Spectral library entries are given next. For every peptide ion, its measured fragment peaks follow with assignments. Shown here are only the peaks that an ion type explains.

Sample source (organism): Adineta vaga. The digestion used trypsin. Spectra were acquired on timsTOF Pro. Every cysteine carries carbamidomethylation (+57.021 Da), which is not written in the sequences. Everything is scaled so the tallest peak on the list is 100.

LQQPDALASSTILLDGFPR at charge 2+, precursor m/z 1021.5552
BEGIN PEAKS
  353.183 | 13 = b3-NH3
  370.211 | 89 = b3
  467.264 | 9 = b4
  468.244 | 11 = internal PDALA
  476.262 | 61 = y4
  582.294 | 11 = b5
  591.289 | 38 = y5
  636.299 | 11 = b6-NH3
  653.325 | 37 = b6
  704.374 | 54 = y6
  738.420 | 13 = a7
  766.407 | 100 = b7
  817.459 | 51 = y7
  819.442 | 12 = b8-H2O
  820.431 | 11 = b8-NH3
  827.951 | 11 = y16-H2O++
  836.952 | 43 = y16++
  837.447 | 83 = b8
  891.974 | 54 = y17-H2O++
  900.977 | 63 = y17++
  924.479 | 20 = b9
  930.549 | 14 = y8
  1012.538 | 12 = p-H2O++
  1031.586 | 12 = y9
  1118.618 | 24 = y10
  1205.654 | 29 = y11
  1206.658 | 30 = y11 isotope
  1276.691 | 28 = y12
  1277.688 | 44 = y12 isotope
  1389.774 | 17 = y13
END PEAKS
Certainty: confident, 99%

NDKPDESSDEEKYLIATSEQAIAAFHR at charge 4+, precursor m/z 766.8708
BEGIN PEAKS
  442.217 | 8 = y3-NH3
  448.746 | 8 = y8-NH3++
  459.247 | 18 = y3
  530.284 | 40 = y4
  565.294 | 7 = y10++
  601.322 | 100 = y5
  699.300 | 6 = b6
  714.405 | 64 = y6
  769.320 | 12 = b13++
  769.823 | 16 = b13++ isotope
  785.441 | 54 = y7
  825.863 | 24 = b14++
  882.404 | 14 = b15++
  896.467 | 7 = y8-NH3
  913.500 | 23 = y8
  917.918 | 10 = b16++
  918.425 | 17 = b25+++
  968.443 | 9 = b17++
  1002.955 | 7 = b18-H2O++
  1011.961 | 7 = b18++
  1076.478 | 15 = b19++
  1129.579 | 9 = y10
  1140.510 | 7 = b20++
  1176.027 | 7 = b21++
  1176.536 | 12 = b21++ isotope
END PEAKS
Certainty: confident, 99%